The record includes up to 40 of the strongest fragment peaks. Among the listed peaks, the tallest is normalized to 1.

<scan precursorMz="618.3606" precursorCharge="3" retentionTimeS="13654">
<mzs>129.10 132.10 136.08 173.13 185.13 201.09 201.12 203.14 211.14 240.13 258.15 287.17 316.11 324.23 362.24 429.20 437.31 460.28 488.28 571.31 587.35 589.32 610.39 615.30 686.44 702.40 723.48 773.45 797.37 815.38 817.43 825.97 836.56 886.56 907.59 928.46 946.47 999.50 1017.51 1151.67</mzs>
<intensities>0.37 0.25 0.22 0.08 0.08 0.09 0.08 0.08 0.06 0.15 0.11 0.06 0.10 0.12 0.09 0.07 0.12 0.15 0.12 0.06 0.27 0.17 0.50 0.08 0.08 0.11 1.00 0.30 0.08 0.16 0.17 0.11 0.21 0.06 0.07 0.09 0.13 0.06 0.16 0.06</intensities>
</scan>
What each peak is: [(132.10, "y_1 +L"), (203.14, "y_2 +A"), (460.28, "y_4 +KE"), (589.32, "y_5 +E"), (702.40, "y_6 +I"), (817.43, "y_7 +D"), (946.47, "y_8 +E"), (1017.51, "y_9 +A"), (287.17, "b_3 +TGK"), (610.39, "b_6 +PLL"), (723.48, "b_7 +I"), (362.24, "b_7^2"), (836.56, "b_8 +I"), (907.59, "b_9 +A"), (1151.67, "b_11 +ED"), (825.97, "b_15^2"), (185.13, "y_2-H2O"), (571.31, "y_5-H2O"), (928.46, "y_8-H2O"), (999.50, "y_9-H2O"), (201.09, "int. AE"), (211.14, "int. PL"), (240.13, "int. EK-H2O"), (258.15, "int. EK"), (316.11, "int. AED"), (324.23, "int. PLL"), (429.20, "int. IAED"), (437.31, "int. PLLI")]
Matches:
1. TGKPLLIIAEDIEKEAL (confidence 99%)
PTMs: none
Molecular formula: C84H145N19O27
Precursor mass error: +2.3 ppm
Intensity explained: 70%
Bond coverage: 11 of 16
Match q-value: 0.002
Cleavage: one end was not made by the enzyme

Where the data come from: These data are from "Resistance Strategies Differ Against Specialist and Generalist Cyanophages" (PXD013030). Sample conditions: organism: Synechococcus; treatment: cyanophage infection. Cleaved with trypsin. MS instrument: Q Exactive | fragmentation: HCD.